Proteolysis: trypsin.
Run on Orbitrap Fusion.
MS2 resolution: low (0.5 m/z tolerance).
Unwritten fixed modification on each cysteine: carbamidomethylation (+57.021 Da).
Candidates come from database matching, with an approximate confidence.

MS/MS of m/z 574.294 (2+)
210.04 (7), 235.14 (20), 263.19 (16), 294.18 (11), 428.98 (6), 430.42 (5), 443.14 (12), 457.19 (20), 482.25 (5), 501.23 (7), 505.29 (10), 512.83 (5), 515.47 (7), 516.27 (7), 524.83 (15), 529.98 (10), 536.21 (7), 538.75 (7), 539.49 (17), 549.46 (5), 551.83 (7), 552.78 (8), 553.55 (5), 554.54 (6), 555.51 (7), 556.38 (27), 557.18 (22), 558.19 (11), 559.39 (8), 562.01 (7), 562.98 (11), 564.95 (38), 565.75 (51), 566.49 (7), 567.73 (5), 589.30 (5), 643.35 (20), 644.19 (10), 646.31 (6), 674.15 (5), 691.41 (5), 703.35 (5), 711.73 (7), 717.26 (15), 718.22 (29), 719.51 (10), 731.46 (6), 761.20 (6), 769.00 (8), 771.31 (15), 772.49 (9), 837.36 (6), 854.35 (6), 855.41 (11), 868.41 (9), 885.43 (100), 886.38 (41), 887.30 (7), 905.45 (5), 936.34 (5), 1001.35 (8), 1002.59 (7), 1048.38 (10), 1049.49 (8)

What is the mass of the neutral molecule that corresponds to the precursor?
First m/z − 1.00728, then × 2: 1146.573 Da.

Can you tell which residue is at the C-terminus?
That is lysine (K).

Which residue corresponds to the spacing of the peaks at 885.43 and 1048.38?
Gap of 162.95 observed, consistent with residue mass 163.06 for tyrosine (Y).

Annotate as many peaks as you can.
235.14 a2, 263.19 b2, 294.18 y2, 443.14 y7²⁺, 457.19 y3, 505.29 b4, 524.83 y8²⁺, 556.38 y4, 565.75 p-H2O²⁺, 643.35 y5, 644.19 y5 M+1, 691.41 b6, 771.31 y6, 772.49 y6 M+1, 837.36 b7-NH3, 854.35 b7, 868.41 y7-NH3, 885.43 y7, 886.38 y7 M+1, 1001.35 b8, 1048.38 y8, 1049.49 y8 M+1

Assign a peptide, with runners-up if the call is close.
1. VYNQSVYFK: 99%

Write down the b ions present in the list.
b2, b4, b6, b7 and b8.